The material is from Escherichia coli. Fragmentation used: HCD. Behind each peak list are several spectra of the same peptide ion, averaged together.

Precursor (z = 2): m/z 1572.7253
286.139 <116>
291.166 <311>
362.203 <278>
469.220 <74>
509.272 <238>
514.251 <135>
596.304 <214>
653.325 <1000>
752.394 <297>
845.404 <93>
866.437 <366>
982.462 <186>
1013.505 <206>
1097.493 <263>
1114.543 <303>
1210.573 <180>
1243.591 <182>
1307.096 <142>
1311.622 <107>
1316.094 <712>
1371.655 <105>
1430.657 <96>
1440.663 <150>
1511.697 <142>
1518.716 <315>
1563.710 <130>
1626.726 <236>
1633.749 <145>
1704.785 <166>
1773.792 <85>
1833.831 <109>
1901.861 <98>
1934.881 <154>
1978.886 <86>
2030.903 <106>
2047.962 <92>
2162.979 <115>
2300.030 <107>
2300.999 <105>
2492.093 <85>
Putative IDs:
1. VADLDPSFHDLTEADFQETFNVGSFASGK, probability 0.99
Modified residues: none
Formula: C140H202N34O49
Share of listed intensity explained: 97%
Bond coverage: 21 of 28
Residues the ladder does not order: V1-D3, L4-D5, P6-F8, S27-K29
Explained peaks: 286.139 b3 | 291.166 y3 | 362.203 y4 | 469.220 int. PSFH | 509.272 y5 | 514.251 b5 | 596.304 y6 | 653.325 y7 | 752.394 y8 | 845.404 b8 | 866.437 y9 | 982.462 b9 | 1013.505 y10 | 1097.493 b10 | 1114.543 y11 | 1210.573 b11 | 1243.591 y12 | 1307.096 y24-H2O^2+ | 1311.622 b12 | 1316.094 y24^2+ | 1371.655 y13 | 1440.663 b13 | 1511.697 b14 | 1518.716 y14 | 1563.710 precursor-H2O^2+ | 1626.726 b15 | 1633.749 y15 | 1704.785 y16 | 1773.792 b16 | 1833.831 y17 | 1901.861 b17 | 1934.881 y18 | 2030.903 b18 | 2047.962 y19 | 2162.979 y20 | 2300.030 y21 | 2300.999 y21 13C